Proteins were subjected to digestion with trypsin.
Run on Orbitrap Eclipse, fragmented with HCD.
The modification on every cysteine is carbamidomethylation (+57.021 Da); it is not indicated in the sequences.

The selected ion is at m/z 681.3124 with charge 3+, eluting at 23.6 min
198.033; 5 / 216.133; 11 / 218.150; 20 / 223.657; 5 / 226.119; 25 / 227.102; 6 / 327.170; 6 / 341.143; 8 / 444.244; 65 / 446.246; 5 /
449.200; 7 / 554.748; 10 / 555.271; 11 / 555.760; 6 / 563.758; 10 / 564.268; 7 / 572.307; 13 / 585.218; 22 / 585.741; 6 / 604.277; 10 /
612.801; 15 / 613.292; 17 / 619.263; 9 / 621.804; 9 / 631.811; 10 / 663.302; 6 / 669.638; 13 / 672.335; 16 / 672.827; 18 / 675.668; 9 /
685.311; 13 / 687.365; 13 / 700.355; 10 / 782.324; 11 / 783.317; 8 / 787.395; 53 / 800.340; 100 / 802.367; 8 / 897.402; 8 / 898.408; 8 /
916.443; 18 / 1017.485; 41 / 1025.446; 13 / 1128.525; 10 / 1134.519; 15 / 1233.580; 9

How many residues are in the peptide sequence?
It has 18 residues.

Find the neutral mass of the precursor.
2040.915 Da. Working: subtract the proton mass 1.00728 from the m/z, then multiply by 3.

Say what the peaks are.
- b2, 216.133
- y2, 218.150
- internal-PQ, 226.119
- internal-PE, 227.102
- internal-PEN, 341.143
- y4, 444.244
- b8^2, 449.200
- b10-H2O^2, 554.748
- y5-NH3, 555.271
- b10^2, 563.758
- y10-H2O^2, 564.268
- y5, 572.307
- internal-PENED, 585.218
- y11-H2O^2, 612.801
- y11-NH3^2, 613.292
- b11-H2O^2, 619.263
- y11^2, 621.804
- b6, 685.311
- y6, 700.355
- b7-H2O, 782.324
- b7-NH3, 783.317
- y7, 787.395
- b7, 800.340
- b8, 897.402
- b8 isotope, 898.408
- y8, 916.443
- y9, 1017.485
- b9, 1025.446
- y10-NH3, 1128.525

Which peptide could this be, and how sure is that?
KSPENEDPQTESQQPEAK (99%)